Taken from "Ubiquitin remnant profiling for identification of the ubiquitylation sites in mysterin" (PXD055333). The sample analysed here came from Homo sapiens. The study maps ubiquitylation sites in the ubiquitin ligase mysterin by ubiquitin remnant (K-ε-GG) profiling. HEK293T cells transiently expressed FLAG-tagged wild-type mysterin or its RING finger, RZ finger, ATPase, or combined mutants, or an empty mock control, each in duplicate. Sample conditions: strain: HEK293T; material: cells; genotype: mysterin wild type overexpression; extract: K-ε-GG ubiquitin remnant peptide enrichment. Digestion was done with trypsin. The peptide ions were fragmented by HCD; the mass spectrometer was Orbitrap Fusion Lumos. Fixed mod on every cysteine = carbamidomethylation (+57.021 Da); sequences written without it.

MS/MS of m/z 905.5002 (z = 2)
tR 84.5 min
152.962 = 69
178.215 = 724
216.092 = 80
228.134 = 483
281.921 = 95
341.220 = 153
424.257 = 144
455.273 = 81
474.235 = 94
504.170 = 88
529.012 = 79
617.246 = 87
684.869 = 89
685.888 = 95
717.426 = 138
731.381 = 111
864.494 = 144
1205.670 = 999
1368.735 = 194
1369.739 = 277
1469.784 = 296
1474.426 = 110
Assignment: LNITYPMLFK[GG]LTNK
Conf.: good
Mods: a diglycine remnant of ubiquitin on K10
Formula: C84H136N20O22S
Theoretical neutral mass: 1808.9859 Da
Explained intensity: 63%
Bond coverage: 6 of 13
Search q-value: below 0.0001
Source protein: Ubiquitin recognition factor in ER-associated degradation protein 1 (UFD1, Q92890)
Residues: 59-72
Taxon: Homo sapiens
Assigned peaks: 228.13 b(2), 341.22 b(3), 424.26 b(4)-H2O, 684.87 y(10)^2, 717.43 y(5), 864.49 y(6), 1205.67 y(9), 1368.74 y(10), 1369.74 y(10)+i, 1469.78 y(11)